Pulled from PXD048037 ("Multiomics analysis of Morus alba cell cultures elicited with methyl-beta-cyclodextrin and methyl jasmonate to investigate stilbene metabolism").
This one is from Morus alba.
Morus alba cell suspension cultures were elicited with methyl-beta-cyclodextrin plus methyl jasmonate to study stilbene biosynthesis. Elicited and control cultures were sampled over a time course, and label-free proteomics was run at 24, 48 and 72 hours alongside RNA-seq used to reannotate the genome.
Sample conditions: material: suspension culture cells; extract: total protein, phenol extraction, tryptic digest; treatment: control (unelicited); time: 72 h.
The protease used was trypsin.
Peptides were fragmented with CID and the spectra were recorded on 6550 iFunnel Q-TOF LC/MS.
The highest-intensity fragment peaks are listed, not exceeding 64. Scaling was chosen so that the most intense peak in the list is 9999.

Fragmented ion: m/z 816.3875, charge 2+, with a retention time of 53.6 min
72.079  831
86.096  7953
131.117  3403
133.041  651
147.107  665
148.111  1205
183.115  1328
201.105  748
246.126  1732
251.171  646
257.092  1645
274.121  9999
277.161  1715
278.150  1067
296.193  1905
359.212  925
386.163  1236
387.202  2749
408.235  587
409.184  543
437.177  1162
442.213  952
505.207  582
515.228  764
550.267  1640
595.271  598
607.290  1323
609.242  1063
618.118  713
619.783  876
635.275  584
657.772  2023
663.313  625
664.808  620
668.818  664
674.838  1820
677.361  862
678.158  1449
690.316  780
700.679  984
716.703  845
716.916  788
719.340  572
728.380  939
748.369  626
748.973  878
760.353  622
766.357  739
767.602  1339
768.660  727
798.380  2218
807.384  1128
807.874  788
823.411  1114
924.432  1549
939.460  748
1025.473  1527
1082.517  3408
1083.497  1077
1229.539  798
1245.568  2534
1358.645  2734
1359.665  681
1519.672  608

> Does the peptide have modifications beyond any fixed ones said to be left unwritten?
Yes (carbamidomethylation on C2).

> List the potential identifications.
IC[Carbamidomethyl]LYGTTVETTDMK
Confidence: high

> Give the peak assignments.
278.150: y2; 595.271: y5; 924.432: y8; 1025.473: y9; 1082.517: y10; 1245.568: y11; 1358.645: y12; 274.121: b2; 387.202: b3; 550.267: b4; 607.290: b5; 690.316: b6-H2O; 246.126: a2; 359.212: a3; 807.384: p-H2O^2; 807.874: p-NH3^2; 72.079: V immonium; 86.096: L/I immonium; 133.041: C(cam) immonium

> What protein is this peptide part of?
PITH domain-containing protein (L484_024592, W9S6X8, Morus notabilis), residues 155 to 168.

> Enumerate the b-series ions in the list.
b2, b3, b4 and b5.